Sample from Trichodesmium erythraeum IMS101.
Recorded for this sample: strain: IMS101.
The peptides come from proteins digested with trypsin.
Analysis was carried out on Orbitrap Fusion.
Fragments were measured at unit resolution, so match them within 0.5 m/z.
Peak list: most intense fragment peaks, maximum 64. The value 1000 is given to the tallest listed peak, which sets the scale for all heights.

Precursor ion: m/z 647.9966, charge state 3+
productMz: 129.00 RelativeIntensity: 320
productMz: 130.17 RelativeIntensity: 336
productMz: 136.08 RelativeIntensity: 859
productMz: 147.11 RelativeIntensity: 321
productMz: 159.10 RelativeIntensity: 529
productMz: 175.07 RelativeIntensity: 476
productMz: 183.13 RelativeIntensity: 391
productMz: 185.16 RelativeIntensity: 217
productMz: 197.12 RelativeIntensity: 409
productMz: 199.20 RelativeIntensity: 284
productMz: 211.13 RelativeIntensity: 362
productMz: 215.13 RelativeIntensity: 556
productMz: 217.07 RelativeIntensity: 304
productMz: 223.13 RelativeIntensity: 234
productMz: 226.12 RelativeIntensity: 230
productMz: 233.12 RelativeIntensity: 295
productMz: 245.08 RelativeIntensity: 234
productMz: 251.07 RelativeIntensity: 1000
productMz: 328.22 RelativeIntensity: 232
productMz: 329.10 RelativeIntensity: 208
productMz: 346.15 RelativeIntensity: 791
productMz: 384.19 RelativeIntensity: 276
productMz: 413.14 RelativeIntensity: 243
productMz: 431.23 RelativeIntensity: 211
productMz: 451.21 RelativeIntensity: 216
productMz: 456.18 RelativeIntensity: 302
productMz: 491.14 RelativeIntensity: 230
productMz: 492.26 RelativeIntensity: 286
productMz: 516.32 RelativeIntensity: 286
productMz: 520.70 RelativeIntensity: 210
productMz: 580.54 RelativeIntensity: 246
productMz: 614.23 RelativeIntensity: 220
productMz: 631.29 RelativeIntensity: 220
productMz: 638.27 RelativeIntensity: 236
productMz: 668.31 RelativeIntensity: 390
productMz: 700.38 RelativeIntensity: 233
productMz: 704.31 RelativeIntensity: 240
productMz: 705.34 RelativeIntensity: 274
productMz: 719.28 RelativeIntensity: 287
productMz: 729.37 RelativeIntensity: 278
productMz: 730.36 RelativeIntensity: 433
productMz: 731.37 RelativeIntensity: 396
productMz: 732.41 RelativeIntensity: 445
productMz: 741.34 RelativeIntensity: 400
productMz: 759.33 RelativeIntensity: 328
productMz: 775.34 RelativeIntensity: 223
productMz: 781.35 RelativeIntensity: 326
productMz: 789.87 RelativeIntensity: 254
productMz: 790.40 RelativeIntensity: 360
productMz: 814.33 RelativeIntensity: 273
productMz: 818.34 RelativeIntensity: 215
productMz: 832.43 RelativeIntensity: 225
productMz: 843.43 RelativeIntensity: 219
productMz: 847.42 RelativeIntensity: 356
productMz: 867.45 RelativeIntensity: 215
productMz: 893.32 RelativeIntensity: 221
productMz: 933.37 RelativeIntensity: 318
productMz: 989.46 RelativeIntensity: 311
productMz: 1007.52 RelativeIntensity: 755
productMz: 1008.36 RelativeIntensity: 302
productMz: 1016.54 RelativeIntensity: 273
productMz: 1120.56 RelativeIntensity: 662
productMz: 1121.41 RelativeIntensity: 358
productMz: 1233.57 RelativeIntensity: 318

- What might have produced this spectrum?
  YSLPFTLLC(cam)DTDNKVR - 0.99

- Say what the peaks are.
  y(1) +R	175.07
y(4) +NKV	516.32
y(5) +D	631.29
y(6) +T	732.41
y(7) +D	847.42
y(8) +C(cam)	1007.52
y(9) +L	1120.56
y(10) +L	1233.57
y(11) 2+ +T	668.31
y(12) 2+ +F	741.34
y(13) 2+ +P	789.87
b(2) +YS	251.07
y(3)-H2O	384.19
y(5)-NH3	614.23
b(2)-H2O	233.12
b(3)-H2O	346.15
a(2)	223.13
imm. Y	136.08
y(8) iso1	1008.36
y(9) iso1	1121.41

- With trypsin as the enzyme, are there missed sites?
  n = 1; after K14.

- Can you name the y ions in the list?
  y1, y4, y5, y6, y7, y8, y9, y10, y11, y12 and y13.

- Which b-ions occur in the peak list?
  b2.